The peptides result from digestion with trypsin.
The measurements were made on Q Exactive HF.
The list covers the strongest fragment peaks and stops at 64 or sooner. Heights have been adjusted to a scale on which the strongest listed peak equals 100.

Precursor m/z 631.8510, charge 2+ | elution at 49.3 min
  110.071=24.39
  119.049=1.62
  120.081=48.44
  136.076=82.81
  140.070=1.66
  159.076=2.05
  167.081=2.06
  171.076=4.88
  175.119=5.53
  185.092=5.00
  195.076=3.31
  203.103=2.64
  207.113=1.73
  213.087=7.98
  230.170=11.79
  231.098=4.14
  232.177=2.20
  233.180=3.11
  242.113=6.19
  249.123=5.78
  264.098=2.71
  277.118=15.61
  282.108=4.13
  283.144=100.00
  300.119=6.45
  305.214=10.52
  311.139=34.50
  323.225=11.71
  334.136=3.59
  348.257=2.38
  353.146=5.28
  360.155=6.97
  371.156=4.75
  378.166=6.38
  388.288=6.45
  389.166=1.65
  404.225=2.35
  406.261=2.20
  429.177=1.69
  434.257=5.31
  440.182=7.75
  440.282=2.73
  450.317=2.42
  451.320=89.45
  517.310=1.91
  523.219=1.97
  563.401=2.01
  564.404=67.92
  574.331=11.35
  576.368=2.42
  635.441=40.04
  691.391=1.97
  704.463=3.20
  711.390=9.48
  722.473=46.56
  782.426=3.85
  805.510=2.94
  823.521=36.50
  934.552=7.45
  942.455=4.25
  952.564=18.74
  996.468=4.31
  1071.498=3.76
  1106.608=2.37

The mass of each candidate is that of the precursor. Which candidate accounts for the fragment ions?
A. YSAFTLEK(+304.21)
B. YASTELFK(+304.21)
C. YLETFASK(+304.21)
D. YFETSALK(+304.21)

Chosen: D (YFETSALK(+304.21)). Per candidate, the matched b and y ions number 1 for A, 1 for B, 1 for C and 8 for D.

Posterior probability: 99%
Peak labels: y1 451.320, y2 564.404, y3 635.441, y4 722.473, y5 823.521, y6 952.564, b2 311.139, b3 440.182, y4-H2O 704.463, y5-H2O 805.510, y6-H2O 934.552, b4-H2O 523.219, a2 283.144, int. SA 159.076, int. ET-CO 203.103, int. ET-H2O 213.087, int. ET 231.098, int. FE-CO 249.123, int. FE 277.118, int. FET-H2O 360.155, int. FET 378.166, int. ETSA 389.166, imm. F 120.081, imm. Y 136.076, intact tag 305.214